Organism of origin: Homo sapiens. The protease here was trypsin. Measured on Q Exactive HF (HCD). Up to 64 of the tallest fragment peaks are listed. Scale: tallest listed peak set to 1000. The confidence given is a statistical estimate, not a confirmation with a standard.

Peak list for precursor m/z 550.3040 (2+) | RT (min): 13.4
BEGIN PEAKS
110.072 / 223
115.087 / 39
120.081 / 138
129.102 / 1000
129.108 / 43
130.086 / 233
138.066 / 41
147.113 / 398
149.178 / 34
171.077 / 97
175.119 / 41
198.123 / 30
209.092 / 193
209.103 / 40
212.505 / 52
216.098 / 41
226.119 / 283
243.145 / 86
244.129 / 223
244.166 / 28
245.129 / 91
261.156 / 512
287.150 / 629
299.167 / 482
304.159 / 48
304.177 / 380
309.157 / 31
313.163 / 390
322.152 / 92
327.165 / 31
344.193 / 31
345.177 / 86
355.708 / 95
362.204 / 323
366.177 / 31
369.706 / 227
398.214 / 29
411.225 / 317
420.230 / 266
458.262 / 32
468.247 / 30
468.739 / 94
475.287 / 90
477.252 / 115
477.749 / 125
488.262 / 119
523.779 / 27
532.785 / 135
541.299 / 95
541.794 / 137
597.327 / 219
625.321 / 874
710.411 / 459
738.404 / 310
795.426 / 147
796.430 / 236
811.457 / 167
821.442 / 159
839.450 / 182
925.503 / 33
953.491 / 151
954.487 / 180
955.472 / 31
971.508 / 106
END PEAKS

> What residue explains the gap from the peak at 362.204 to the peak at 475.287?
They sit 113.083 apart, and that matches leucine or isoleucine (L/I) (residue mass 113.084).

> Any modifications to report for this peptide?
Modifications to report: none.

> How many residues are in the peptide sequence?
Number of residues: 9.

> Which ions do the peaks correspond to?
y1-H2O 129.102
b5 625.321
b2-NH3 287.150
y2 261.156
a6 710.411
y1 147.113
b5++ 313.163
b2 304.177
y3 362.204
b7-H2O++ 411.225
b6 738.404
b7++ 420.230
y7 796.430
y1-NH3 130.086
b6++ 369.706
y2-NH3 244.129
Imm-H 110.072
a5 597.327
b7 839.450
b8 M+1 954.487
a7 811.457
b7-H2O 821.442
b8 953.491
Imm-F 120.081
parent-NH3++ 541.794
b4 488.262
b8++ 477.252
parent-H2O++ 541.299
b8-NH3++ 468.739
PSH internal 322.152
y4 475.287
y3-NH3 345.177
y2-H2O 243.145
b5-H2O++ 304.159
TN internal 216.098
a8 925.503
y4-NH3 458.262
y3-H2O 344.193
b8-H2O++ 468.247

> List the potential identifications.
FRPSHLTNK, probability 0.99

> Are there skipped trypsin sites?
None present.

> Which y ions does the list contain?
y1, y2, y3, y4 and y7.

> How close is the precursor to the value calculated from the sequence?
Theoretical m/z = 550.3040, thus error = 0.0 ppm.

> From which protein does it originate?
Protein disulfide-isomerase A3 (PDIA3, P30101), residues 206 to 214.